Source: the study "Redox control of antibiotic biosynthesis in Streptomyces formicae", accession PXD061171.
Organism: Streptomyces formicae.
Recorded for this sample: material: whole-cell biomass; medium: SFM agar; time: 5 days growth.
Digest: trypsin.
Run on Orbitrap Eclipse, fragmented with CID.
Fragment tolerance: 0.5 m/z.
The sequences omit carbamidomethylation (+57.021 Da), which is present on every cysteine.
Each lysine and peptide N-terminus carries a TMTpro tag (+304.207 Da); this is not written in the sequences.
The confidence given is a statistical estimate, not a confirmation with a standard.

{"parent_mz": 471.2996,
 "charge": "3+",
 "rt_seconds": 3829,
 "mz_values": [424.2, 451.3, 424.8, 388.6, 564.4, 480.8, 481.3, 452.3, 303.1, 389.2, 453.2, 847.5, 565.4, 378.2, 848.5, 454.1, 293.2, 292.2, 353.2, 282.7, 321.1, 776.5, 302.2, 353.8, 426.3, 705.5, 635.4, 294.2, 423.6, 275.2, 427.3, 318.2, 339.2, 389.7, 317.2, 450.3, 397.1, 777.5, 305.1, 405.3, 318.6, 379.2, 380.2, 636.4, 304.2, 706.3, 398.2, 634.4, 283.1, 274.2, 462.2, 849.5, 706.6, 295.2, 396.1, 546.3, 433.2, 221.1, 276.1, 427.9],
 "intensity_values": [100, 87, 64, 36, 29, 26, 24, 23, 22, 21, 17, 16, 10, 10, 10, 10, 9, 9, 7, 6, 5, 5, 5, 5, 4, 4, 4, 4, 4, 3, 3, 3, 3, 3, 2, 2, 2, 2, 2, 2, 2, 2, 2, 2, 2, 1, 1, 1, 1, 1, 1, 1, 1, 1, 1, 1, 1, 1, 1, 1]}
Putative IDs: {"ETVAAALK picked at isotope +1": "very likely", "FLAPVEK": "long shot"}
Modifications: only the fixed ones | Intensity explained: 54%
Peak assignments under the best match: y1 451.3, y2 564.4, y2^2 282.7, y3 635.4, b4 705.5, b4^2 353.2, b5 776.5, b5^2 388.6, b6 847.5, b6^2 424.2, y1 M+1 452.3, y2 M+1 565.4, y3 M+1 636.4, b6 M+1 848.5